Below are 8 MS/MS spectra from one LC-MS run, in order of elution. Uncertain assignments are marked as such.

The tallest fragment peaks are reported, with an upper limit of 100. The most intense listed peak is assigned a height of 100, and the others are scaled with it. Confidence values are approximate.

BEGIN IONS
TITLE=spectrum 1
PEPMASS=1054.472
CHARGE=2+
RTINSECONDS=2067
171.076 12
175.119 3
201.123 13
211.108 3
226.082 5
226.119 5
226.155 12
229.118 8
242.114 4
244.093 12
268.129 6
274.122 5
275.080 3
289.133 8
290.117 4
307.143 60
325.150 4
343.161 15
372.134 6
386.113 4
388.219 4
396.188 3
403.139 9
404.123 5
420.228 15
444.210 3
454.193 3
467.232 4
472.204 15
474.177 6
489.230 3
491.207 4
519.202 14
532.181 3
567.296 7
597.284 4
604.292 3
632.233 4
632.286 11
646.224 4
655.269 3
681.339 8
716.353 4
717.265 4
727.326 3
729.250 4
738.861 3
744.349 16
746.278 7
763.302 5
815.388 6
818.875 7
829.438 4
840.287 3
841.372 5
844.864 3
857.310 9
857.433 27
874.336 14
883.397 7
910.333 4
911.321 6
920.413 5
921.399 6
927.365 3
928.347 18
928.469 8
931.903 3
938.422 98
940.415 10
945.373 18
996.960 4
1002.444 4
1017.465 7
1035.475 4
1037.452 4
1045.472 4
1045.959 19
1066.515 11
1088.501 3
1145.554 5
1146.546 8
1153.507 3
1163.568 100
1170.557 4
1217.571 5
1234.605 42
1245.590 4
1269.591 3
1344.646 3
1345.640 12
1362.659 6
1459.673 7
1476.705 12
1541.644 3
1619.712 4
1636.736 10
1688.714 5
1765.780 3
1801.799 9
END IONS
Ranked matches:
1. DLNEC[Carbamidomethyl]NQAPKPC[Carbamidomethyl]NFIC[Carbamidomethyl]K (almost certain)
From protein: Fibrillin-1 (FBN1, P35555)
Residues: 2444-2460
Measured neutral mass: 2106.929 Da
Peaks accounted for: 201.123 [a2]; 211.108 [b2-18]; 226.082 [int(NE-18)]; 226.155 [int(PK)]; 229.118 [b2]; 244.093 [int(NE)]; 274.122 [int(IC[Carbamidomethyl])]; 275.080 [int(C[Carbamidomethyl]N)]; 289.133 [y2-18]; 290.117 [y2-17]; 307.143 [y2]; 325.150 [b3-18]; 343.161 [b3]; 372.134 [int(PC[Carbamidomethyl]N)]; 386.113 [int(NEC[Carbamidomethyl]-18)]; 403.139 [int(C[Carbamidomethyl]NQ)]; 404.123 [int(NEC[Carbamidomethyl])]; 420.228 [y3]; 444.210 [a4]; 454.193 [b4-18]; 472.204 [b4]; 474.177 [int(C[Carbamidomethyl]NQA)]; 519.202 [int(PC[Carbamidomethyl]NF)]; 532.181 [int(EC[Carbamidomethyl]NQ)]; 567.296 [y4]; 597.284 [int(PKPC[Carbamidomethyl]N)]; 632.233 [b5]; 632.286 [int(PC[Carbamidomethyl]NFI)]; 681.339 [y5]; 729.250 [b6-17]; 738.861 [y12(2+)]; 744.349 [int(PKPC[Carbamidomethyl]NF)]; 746.278 [b6]; 818.875 [y13(2+)]; 841.372 [y6]; 844.864 [b14(2+)]; 857.310 [b7-17]; 874.336 [b7]; 883.397 [y14(2+)]; 921.399 [y7-17]; 927.365 [b8-18]; 928.347 [b8-17]; 931.903 [y15-17(2+)]; 938.422 [y7]; 940.415 [y15(2+)]; 945.373 [b8]; 996.960 [y16(2+)]; 1045.472 [prec-18(2+)]; 1045.959 [prec-17(2+)]; 1066.515 [y8]; 1146.546 [y9-17]; 1163.568 [y9]; 1217.571 [y10-17]; 1234.605 [y10]; 1345.640 [y11-17]; 1362.659 [y11]; 1459.673 [y12-17]; 1476.705 [y12]; 1541.644 [b13]; 1619.712 [y13-17]; 1636.736 [y13]; 1688.714 [b14]; 1765.780 [y14]; 1801.799 [b15]

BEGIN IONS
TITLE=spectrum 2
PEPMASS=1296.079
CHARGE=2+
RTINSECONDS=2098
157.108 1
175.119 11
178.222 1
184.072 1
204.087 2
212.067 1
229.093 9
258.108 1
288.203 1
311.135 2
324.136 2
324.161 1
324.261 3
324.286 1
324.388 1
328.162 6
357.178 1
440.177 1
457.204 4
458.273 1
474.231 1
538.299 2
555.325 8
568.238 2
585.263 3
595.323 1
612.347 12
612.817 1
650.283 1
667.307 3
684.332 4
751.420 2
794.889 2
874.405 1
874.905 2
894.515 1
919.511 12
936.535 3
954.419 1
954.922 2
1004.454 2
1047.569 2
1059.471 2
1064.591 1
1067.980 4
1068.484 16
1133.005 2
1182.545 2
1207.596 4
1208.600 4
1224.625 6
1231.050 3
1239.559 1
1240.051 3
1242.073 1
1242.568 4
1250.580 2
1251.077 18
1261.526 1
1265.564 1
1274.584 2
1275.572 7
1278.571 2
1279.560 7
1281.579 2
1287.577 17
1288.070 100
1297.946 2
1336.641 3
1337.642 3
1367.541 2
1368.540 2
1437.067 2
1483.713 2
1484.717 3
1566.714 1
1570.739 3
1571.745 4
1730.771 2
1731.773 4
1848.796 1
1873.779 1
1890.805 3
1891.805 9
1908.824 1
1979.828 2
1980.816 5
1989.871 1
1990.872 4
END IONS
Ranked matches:
1. NNVEQVC[Carbamidomethyl]C[Carbamidomethyl]SFEC[Carbamidomethyl]QPARGPP[Oxidation]GLR (more likely than not)
Measured neutral mass: 2590.143 Da
Peaks accounted for: 157.108 [y1-18]; 175.119 [y1]; 212.067 [b2-17]; 229.093 [b2]; 288.203 [y2]; 311.135 [b3-17]; 328.162 [b3]; 357.178 [int(VEQ)]; 440.177 [b4-17]; 457.204 [b4]; 458.273 [y4]; 538.299 [y5-17]; 555.325 [y5]; 568.238 [b5-17]; 585.263 [b5]; 595.323 [y6-17]; 612.347 [y6]; 612.817 [y11(2+)]; 667.307 [b6-17]; 684.332 [b6]; 751.420 [y7-17]; 874.405 [y15(2+)]; 874.905 [y15(2+) iso1]; 919.511 [y9-17]; 936.535 [y9]; 954.419 [y16(2+)]; 954.922 [y16(2+) iso1]; 1047.569 [y10-17]; 1059.471 [y18-17(2+)]; 1064.591 [y10]; 1067.980 [y18(2+)]; 1207.596 [y11-17]; 1208.600 [y11-17 iso1]; 1224.625 [y11]; 1287.577 [prec-17(2+)]; 1336.641 [y12-17]; 1337.642 [y12-17 iso1]; 1367.541 [b11]; 1368.540 [b11 iso1]; 1483.713 [y13-17]; 1484.717 [y13-17 iso1]; 1570.739 [y14-17]; 1571.745 [y14-17 iso1]; 1730.771 [y15-17]; 1890.805 [y16-17]; 1979.828 [b16]; 1989.871 [y17-17]

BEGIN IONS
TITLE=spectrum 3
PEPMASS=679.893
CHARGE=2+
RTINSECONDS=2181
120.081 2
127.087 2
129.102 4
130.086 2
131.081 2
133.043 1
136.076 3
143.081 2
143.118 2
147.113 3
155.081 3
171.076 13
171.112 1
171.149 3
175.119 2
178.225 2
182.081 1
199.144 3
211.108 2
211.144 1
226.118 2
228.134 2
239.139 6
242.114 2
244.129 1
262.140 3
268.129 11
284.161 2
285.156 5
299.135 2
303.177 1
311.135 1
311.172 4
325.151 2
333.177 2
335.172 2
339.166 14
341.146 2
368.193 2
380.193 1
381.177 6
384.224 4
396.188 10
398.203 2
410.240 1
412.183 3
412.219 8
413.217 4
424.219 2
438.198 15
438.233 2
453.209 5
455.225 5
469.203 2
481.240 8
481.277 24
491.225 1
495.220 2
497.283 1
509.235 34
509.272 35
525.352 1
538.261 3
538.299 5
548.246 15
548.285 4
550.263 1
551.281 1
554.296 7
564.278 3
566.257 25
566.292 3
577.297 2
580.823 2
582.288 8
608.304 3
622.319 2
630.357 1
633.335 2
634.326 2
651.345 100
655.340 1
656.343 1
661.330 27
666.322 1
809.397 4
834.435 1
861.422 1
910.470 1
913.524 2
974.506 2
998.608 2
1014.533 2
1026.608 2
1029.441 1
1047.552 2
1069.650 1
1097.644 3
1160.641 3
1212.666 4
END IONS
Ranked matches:
1. VVLGRPGFSIADK (highly likely)
From protein: Large ribosomal subunit protein uL5 (RPL11, P62913)
Residues: 132-144
Measured neutral mass: 1357.771 Da
Peaks accounted for: 120.081 [F immonium]; 129.102 [y1-18]; 130.086 [y1-17]; 147.113 [y1]; 171.149 [a2]; 199.144 [b2]; 244.129 [y2-18]; 262.140 [y2]; 333.177 [y3]; 525.352 [b5]; 580.823 [y11(2+)]; 630.357 [y12(2+)]; 834.435 [y8]; 913.524 [b9]; 998.608 [a10]; 1026.608 [b10]; 1047.552 [y10]; 1069.650 [a11]; 1097.644 [b11]; 1160.641 [y11]; 1212.666 [b12]

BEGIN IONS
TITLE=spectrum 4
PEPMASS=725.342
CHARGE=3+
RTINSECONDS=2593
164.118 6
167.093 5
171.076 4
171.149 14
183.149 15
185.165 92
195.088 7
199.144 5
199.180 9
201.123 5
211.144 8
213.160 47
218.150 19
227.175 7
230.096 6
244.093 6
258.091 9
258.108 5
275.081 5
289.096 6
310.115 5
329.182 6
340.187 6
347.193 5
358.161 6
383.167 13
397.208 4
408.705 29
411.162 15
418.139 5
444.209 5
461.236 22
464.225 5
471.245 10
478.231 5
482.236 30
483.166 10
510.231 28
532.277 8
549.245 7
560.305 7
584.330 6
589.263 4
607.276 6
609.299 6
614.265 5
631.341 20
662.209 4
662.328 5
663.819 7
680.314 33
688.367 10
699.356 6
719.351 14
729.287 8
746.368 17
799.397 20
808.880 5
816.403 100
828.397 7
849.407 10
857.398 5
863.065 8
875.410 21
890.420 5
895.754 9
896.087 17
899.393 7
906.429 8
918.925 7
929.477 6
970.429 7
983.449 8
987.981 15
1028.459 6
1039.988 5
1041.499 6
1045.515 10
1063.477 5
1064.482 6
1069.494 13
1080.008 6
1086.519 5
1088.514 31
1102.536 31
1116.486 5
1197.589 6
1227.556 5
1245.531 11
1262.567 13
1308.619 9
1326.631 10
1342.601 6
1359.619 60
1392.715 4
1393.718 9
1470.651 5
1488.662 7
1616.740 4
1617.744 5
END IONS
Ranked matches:
1. ILEDIDEC[Carbamidomethyl]QELPGLC[Carbamidomethyl]QGGK (almost certain)
From protein: Fibrillin-1 (FBN1, P35555)
Residues: 1603-1621
Measured neutral mass: 2173.004 Da
Peaks accounted for: 199.180 [a2]; 227.175 [b2]; 408.705 [y8(2+)]; 471.245 [b4]; 549.245 [y5]; 584.330 [b5]; 662.328 [y6]; 699.356 [b6]; 719.351 [y7]; 816.403 [y8]; 828.397 [b7]; 1041.499 [y10-17]; 1116.486 [b9]; 1245.531 [b10]

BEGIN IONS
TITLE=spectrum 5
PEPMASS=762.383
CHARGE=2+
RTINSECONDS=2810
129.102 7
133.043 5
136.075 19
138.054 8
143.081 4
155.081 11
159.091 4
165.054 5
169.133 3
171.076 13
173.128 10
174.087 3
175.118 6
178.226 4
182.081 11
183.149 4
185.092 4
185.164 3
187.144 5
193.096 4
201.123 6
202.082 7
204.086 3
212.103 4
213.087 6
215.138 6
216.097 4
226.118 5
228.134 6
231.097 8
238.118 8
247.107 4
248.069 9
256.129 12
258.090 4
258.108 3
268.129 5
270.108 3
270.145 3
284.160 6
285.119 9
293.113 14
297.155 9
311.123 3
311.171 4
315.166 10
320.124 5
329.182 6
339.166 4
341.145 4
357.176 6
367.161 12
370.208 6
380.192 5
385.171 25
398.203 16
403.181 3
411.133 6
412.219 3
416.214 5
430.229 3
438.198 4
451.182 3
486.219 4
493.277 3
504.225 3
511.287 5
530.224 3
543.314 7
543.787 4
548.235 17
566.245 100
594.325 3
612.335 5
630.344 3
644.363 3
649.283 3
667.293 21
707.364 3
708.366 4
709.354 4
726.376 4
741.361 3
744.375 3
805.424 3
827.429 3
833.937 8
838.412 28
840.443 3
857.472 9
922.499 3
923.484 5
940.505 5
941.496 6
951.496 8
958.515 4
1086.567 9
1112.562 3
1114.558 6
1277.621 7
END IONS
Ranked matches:
1. NSITLTNLTPGTEY (almost certain)
From protein: Fibronectin (FN1, P02751)
Residues: 1502-1515
Measured neutral mass: 1522.751 Da
Peaks accounted for: 136.075 [Y immonium]; 174.087 [a2]; 182.081 [y1]; 202.082 [b2]; 238.118 [int(TPG-18)]; 256.129 [int(TPG)]; 293.113 [y2-18]; 297.155 [b3-18]; 311.123 [y2]; 311.171 [int(LTN-18)]; 315.166 [b3]; 329.182 [int(LTN)]; 357.176 [int(TPGT)]; 385.171 [int(PGTE)]; 398.203 [b4-18]; 416.214 [b4]; 430.229 [int(TLTN)]; 451.182 [y4-18]; 511.287 [b5-18]; 548.235 [y5-18]; 566.245 [y5]; 612.335 [b6-18]; 630.344 [b6]; 649.283 [y6-18]; 667.293 [y6]; 726.376 [b7-18]; 840.443 [b8-17]; 857.472 [b8]; 940.505 [b9-18]; 941.496 [b9-17]; 958.515 [b9]

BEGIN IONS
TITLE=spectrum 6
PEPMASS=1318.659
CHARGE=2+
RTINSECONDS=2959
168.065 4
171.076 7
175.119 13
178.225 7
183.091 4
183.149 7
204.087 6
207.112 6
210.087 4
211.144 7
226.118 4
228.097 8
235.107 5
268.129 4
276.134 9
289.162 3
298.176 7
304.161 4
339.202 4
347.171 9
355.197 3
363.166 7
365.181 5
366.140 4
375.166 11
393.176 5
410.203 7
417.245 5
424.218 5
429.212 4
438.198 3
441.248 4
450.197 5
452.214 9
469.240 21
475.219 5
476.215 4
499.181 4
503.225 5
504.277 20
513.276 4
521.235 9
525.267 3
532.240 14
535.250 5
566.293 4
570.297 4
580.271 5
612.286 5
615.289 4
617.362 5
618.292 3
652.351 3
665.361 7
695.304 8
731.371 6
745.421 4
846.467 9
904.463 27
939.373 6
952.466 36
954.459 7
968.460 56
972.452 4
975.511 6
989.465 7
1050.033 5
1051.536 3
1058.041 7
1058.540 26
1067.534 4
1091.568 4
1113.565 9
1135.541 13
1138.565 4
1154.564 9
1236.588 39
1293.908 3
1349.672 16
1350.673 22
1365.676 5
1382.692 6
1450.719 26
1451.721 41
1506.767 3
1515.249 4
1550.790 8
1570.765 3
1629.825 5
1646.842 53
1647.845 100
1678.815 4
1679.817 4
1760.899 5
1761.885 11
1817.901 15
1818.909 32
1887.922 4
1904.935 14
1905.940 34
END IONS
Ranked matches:
1. ASSFQPISGNPVTLTC[Carbamidomethyl]ETQLSLER as its M+1 isotope (almost certain)
From protein: Fc receptor-like protein 5 (FCRL5, Q96RD9)
Residues: 196-219
Measured neutral mass: 2635.303 Da (M+1 peak)
Peaks accounted for: 175.119 [y1]; 228.097 [b3-18]; 298.176 [int(PIS)]; 304.161 [y2]; 339.202 [int(QPI)]; 355.197 [int(PISG)]; 363.166 [int(SFQ)]; 365.181 [a4]; 375.166 [b4-18]; 393.176 [b4]; 417.245 [y3]; 450.197 [int(SSFQ)]; 469.240 [int(PISGN)]; 476.215 [int(TLTC[Carbamidomethyl])]; 503.225 [b5-18]; 504.277 [y4]; 521.235 [b5]; 566.293 [int(PISGNP)]; 617.362 [y5]; 618.292 [b6]; 731.371 [b7]; 745.421 [y6]; 846.467 [y7]; 975.511 [y8]; 989.465 [b10]; 1058.041 [y19(2+)]; 1058.540 [y19(2+) iso1]; 1113.565 [y20-17(2+)]; 1135.541 [y9]; 1236.588 [y10]; 1349.672 [y11]; 1350.673 [y11 iso1]; 1382.692 [b14-17]; 1450.719 [y12]; 1451.721 [y12 iso1]; 1629.825 [y14-17]; 1646.842 [y14]; 1647.845 [y14 iso1]; 1817.901 [y16]; 1818.909 [y16 iso1]; 1887.922 [y17-17]; 1904.935 [y17]; 1905.940 [y17 iso1]

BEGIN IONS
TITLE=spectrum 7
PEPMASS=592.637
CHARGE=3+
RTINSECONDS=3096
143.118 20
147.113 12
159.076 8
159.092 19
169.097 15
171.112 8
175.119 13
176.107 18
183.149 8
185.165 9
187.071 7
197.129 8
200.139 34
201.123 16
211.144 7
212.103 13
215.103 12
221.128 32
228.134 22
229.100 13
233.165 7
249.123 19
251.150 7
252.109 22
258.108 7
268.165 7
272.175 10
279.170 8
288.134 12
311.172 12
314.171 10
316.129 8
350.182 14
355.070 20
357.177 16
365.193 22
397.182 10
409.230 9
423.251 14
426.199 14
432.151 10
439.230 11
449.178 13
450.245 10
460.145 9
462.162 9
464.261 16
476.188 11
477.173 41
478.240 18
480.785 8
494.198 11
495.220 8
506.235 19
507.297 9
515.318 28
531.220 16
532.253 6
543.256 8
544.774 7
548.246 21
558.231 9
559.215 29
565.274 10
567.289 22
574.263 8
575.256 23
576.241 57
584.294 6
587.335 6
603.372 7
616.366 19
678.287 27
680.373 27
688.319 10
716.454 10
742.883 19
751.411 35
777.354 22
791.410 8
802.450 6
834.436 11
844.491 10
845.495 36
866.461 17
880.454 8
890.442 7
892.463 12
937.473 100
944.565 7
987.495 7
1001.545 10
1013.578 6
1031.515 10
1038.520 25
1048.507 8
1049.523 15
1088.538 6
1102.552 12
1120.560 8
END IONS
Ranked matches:
1. NLEWIAGGTW[Dioxidation]TPSALK (more likely than not)
Measured neutral mass: 1774.889 Da
Peaks accounted for: 147.113 [y1]; 159.092 [W immonium]; 200.139 [a2]; 201.123 [y4-17(2+)]; 228.134 [b2]; 357.177 [b3]; 515.318 [y5]; 543.256 [b4]; 616.366 [y6]; 834.436 [y7]; 1031.515 [y10-18]; 1049.523 [y10]; 1102.552 [y11-18]; 1120.560 [y11]

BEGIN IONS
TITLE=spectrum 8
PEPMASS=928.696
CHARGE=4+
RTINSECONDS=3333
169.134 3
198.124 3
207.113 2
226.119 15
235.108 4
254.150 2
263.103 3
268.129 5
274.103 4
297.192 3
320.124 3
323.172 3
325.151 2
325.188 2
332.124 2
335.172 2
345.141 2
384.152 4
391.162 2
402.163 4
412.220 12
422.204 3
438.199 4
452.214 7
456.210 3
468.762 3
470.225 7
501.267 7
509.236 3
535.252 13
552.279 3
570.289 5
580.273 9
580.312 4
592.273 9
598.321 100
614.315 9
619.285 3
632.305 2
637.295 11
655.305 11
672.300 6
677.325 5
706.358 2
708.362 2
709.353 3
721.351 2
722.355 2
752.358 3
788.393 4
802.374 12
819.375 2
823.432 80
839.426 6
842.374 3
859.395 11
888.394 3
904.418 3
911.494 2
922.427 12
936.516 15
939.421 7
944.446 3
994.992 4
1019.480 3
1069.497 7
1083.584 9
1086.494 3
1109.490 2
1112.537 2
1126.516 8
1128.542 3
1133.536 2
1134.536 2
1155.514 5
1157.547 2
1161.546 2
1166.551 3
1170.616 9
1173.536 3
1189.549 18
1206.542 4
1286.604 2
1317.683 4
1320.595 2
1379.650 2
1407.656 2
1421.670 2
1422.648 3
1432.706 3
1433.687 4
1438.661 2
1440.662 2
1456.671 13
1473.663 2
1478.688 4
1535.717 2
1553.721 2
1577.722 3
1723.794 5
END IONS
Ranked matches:
1. TGDAGPVGPP[Oxidation]GPP[Oxidation]GPP[Oxidation]GPP[Oxidation]GPPSAGFDFSFLPQPPQEK (more likely than not)
Measured neutral mass: 3710.755 Da
Peaks accounted for: 198.124 [int(PQ-28)]; 207.113 [int(FS-28)]; 226.119 [int(PQ)]; 235.108 [int(FS)]; 254.150 [int(GPV)]; 263.103 [int(FD)]; 268.129 [int(GPP[Oxidation])]; 274.103 [b3]; 320.124 [int(GFD)]; 323.172 [int(PQP)]; 325.151 [int(GPP[Oxidation]G)]; 325.188 [int(AGPV)]; 345.141 [b4]; 384.152 [b5-18]; 391.162 [int(AGFD)]; 402.163 [b5]; 412.220 [y7(2+)]; 438.199 [int(P[Oxidation]GPP[Oxidation]G)]; 452.214 [int(PPQE)]; 468.762 [y8(2+)]; 501.267 [y4]; 535.252 [int(PP[Oxidation]GPP[Oxidation]G)]; 580.273 [b7-18]; 580.312 [y5-18]; 598.321 [y5]; 637.295 [b8-18]; 655.305 [b8]; 677.325 [int(PQPPQE)]; 708.362 [y6-18]; 709.353 [y6-17]; 752.358 [b9]; 823.432 [y7]; 904.418 [b11-18]; 922.427 [b11]; 936.516 [y8]; 994.992 [y18(2+)]; 1019.480 [b12]; 1083.584 [y9]; 1170.616 [y10]; 1189.549 [b14]; 1286.604 [b15]; 1317.683 [y11]; 1432.706 [y12]; 1438.661 [b17-18]; 1456.671 [b17]; 1535.717 [b18-18]; 1553.721 [b18]; 1723.794 [b20]

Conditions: Sampled organism(s): Homo sapiens. The proteins underwent trypsin digestion. Acquisition: HCD on Orbitrap Fusion Lumos.